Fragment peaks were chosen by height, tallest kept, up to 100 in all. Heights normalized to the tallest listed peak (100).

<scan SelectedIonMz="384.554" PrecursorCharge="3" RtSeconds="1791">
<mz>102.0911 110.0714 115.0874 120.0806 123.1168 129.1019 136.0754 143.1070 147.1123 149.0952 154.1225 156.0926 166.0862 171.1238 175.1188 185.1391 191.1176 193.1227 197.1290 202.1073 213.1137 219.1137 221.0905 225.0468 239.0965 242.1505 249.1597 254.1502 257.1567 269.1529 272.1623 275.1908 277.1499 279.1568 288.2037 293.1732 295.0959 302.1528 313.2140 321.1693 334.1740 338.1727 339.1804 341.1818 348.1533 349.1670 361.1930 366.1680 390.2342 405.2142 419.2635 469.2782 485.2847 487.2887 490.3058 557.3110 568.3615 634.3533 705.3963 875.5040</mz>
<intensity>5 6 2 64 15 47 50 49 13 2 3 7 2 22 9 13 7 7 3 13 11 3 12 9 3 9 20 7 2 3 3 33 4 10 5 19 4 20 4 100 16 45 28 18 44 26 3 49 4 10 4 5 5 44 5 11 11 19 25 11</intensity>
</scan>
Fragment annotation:
- 147.1123: y1 +K
- 390.2342: y3 +DK
- 487.2887: y4 +P
- 634.3533: y5 +F
- 705.3963: y6 +A
- 875.5040: y8 +GI
- 277.1499: b2 +IY
- 334.1740: b3 +G
- 129.1019: y1-H2O
- 469.2782: y4-H2O
- 249.1597: a2
- 242.1505: internal GIA
- 341.1818: internal PDK
- 405.2142: internal YGIA
- 120.0806: F immonium
- 136.0754: Y immonium
Rank 1: IYGIAFPDKK
Assignment confidence: confident
Molecular formula: C56H86N12O14 | Matched intensity: 36% | Backbone bonds with an ion: 7 of 9 | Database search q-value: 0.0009 | Neutral mass: 1150.640 Da | Stretches of unproven order: I1-Y2, D8-K9

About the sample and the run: Proteolysis: trypsin.